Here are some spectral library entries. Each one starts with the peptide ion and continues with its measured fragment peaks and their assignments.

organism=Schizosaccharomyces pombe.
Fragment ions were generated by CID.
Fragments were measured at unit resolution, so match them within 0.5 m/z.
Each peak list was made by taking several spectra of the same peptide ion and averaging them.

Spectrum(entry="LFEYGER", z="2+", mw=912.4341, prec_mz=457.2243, m_z=[175.2,185.2,186.1,213.1,233.3,234.1,261.2,291.1,292.1,329.1,350.5,361.2,367.3,390.3,400.8,404.3,405.9,407.3,408.4,422.5,439.1,440.3,448.2,448.9,505.2,516.0,524.2,525.2,529.3,553.3,621.4,622.3,628.4,635.4,653.3,654.3,686.6,700.4,729.4,800.4], ab=[2.2,2.0,1.4,1.4,25.5,1.8,22.9,3.7,1.9,2.5,7.3,11.4,2.3,6.3,2.8,1.6,1.9,5.5,1.8,2.1,9.1,2.8,27.7,7.1,1.7,2.0,28.1,2.7,3.1,2.7,2.4,3.7,1.6,4.5,100.0,11.0,1.4,9.5,3.8,9.9], ion=["y1","","","","a2","","b2","","","","","y3","","b3","y6^2","","","","","","","","parent-H2O^2","","","","y4","y4 M+1","","b4","","","","y5-H2O","y5","y5 M+1","","","","y6"])
Probability: 0.99

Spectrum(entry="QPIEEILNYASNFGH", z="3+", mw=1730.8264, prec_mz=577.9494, m_z=[398.3,455.3,469.2,474.3,502.9,512.1,536.8,541.8,542.6,543.4,550.8,551.4,553.8,555.2,557.1,559.5,560.2,561.3,562.2,563.1,566.1,566.9,568.7,571.9,572.7,586.4,629.7,632.2,633.2,634.3,710.3,711.6,713.8,745.4,760.3,795.5,823.5,919.5,937.6,938.5], ab=[7.1,20.1,7.1,8.8,9.6,8.2,8.4,16.3,17.5,11.0,32.3,15.3,8.2,14.1,8.3,16.0,37.8,84.5,18.1,8.3,100.0,48.9,17.5,53.2,6.6,12.5,13.3,46.1,22.4,6.6,10.0,7.1,12.5,7.6,11.0,16.0,12.8,7.1,31.0,9.2], ion=["y7^2","y8^2","b8^2","y4","","y9^2","","b9-H2O^2","","","b9^2","","","","","y10-H2O^2","","y5","y5 M+1","","","","y10^2","parent-H2O^3","","b10^2","","y6","y6 M+1","","b6","","","","b13^2","y7","b7","b8-H2O","b8","b8 M+1"])
Probability: 0.99